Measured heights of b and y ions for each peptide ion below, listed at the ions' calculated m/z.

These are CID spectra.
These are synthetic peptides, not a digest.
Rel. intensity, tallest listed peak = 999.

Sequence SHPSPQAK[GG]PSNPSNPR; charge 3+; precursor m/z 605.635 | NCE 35
peak 225.098 140 b2
peak 272.172 20 y2
peak 409.183 20 b4
peak 434.717 150 y8++
peak 474.238 170 b8++
peak 522.765 10 b9++
peak 555.786 40 y9++
peak 566.281 10 b10++
peak 570.299 120 y5
peak 591.305 10 y10++
peak 623.302 40 b11++
peak 634.294 30 b6
peak 684.342 30 y6
peak 703.860 100 y12++
peak 705.331 60 b7
peak 747.376 10 y13++
peak 771.374 20 y7
peak 772.366 30 b14++
peak 795.903 999 y14++
peak 868.427 250 y8
peak 947.469 60 b8

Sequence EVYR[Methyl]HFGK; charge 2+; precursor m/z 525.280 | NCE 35
peak 204.134 210 y2
peak 229.118 50 b2
peak 329.693 20 y5++
peak 350.182 50 b5++
peak 351.203 420 y3
peak 392.182 20 b3
peak 411.224 230 y6++
peak 423.716 160 b6++
peak 452.227 789 b7++
peak 460.759 999 y7++
peak 488.262 220 y4
peak 562.298 140 b4
peak 658.378 80 y5
peak 699.357 599 b5
peak 821.442 240 y6
peak 846.426 480 b6
peak 903.447 400 b7
peak 920.510 10 y7

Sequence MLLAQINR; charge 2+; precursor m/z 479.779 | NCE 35
peak 175.119 20 y1
peak 245.132 420 b2
peak 289.162 120 y2
peak 358.216 370 b3
peak 402.246 200 y3
peak 414.259 30 y7++
peak 429.253 130 b4
peak 530.305 300 y4
peak 557.312 90 b5
peak 601.342 579 y5
peak 670.396 80 b6
peak 714.426 999 y6
peak 784.439 30 b7
peak 827.510 70 y7

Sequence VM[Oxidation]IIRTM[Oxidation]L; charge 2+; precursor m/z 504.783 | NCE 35
peak 247.111 410 b2
peak 279.137 30 y2
peak 360.195 200 b3
peak 365.718 30 b6++
peak 380.185 100 y3
peak 439.235 440 b7++
peak 455.248 190 y7++
peak 473.279 769 b4
peak 536.286 270 y4
peak 629.380 120 b5
peak 649.370 410 y5
peak 730.428 40 b6
peak 762.454 999 y6
peak 877.463 30 b7
peak 909.490 30 y7

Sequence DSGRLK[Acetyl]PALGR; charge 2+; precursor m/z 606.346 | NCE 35
peak 398.756 20 y7++
peak 416.262 20 y4
peak 505.317 20 y9++
peak 513.314 140 y5
peak 548.833 999 y10++
peak 683.420 50 y6
peak 699.378 60 b6
peak 796.504 80 y7
peak 867.468 30 b8
peak 980.552 30 b9
peak 1037.574 30 b10

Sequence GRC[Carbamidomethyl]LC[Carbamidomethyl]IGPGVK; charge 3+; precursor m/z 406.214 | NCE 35
peak 147.113 20 y1
peak 200.631 30 y4++
peak 229.142 70 y5++
peak 244.126 30 b4++
peak 246.181 20 y2
peak 285.684 120 y6++
peak 303.203 20 y3
peak 324.141 999 b5++
peak 365.699 110 y7++
peak 374.160 60 b3
peak 380.683 729 b6++
peak 400.255 230 y4
peak 457.277 959 y5
peak 486.231 10 b9++
peak 487.245 80 b4
peak 502.257 20 y9++
peak 535.765 90 b10++
peak 570.361 739 y6
peak 647.275 140 b5
peak 730.392 70 y7
peak 760.359 30 b6

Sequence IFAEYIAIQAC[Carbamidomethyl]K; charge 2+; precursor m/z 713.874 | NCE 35
peak 261.160 150 b2
peak 307.143 120 y2
peak 332.197 90 b3
peak 378.181 340 y3
peak 461.239 180 b4
peak 483.758 10 y8++
peak 506.239 839 y4
peak 548.279 40 y9++
peak 583.797 170 y10++
peak 619.323 629 y5
peak 624.303 390 b5
peak 657.332 100 y11++
peak 690.360 999 y6
peak 737.387 460 b6
peak 803.444 579 y7
peak 808.424 639 b7
peak 921.508 809 b8
peak 966.508 519 y8
peak 1049.567 390 b9
peak 1095.550 260 y9
peak 1120.604 210 b10
peak 1166.587 669 y10
peak 1280.634 240 b11
peak 1313.656 30 y11